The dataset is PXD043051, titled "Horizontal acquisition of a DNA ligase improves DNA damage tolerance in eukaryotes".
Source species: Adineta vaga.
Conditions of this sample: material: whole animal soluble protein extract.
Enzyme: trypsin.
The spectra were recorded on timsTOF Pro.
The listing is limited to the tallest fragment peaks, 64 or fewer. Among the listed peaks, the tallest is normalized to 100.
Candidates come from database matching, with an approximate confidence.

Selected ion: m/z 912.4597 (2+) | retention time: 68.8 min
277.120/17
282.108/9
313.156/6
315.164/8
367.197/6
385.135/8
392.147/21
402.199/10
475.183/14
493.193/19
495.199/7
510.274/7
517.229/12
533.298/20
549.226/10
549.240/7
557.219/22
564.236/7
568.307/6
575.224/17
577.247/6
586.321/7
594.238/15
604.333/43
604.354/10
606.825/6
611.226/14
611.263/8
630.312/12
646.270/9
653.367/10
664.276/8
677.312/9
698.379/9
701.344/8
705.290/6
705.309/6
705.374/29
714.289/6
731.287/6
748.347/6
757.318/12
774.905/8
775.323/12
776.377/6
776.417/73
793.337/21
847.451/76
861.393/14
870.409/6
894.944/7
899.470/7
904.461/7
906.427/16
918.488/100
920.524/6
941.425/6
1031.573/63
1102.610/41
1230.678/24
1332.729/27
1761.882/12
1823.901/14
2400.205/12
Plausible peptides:
#1 FEDTTQALAAATATVEGK - 99%
Mods: none
Calculated mass: 1822.8949 Da
Error: +5.5 ppm
Intensity explained: 62%
Observed mass: 1822.905 Da
Order taken from the database: F1-E2, T14-K18
Assignments: 533.298 is y5; 604.333 is y6 +A; 705.374 is y7 +T; 776.417 is y8 +A; 847.451 is y9 +A; 918.488 is y10 +A; 1031.573 is y11 +L; 1102.610 is y12 +A; 1230.678 is y13 +Q; 277.120 is b2 +FE; 392.147 is b3 +D; 493.193 is b4 +T; 594.238 is b5 +T; 793.337 is b7 +QA; 906.427 is b8 +L; 315.164 is y3-H2O; 586.321 is y6-H2O; 606.825 is y13-H2O^2+; 475.183 is b4-H2O; 775.323 is b7-H2O; 1823.901 is precursor; 402.199 is TTQA internal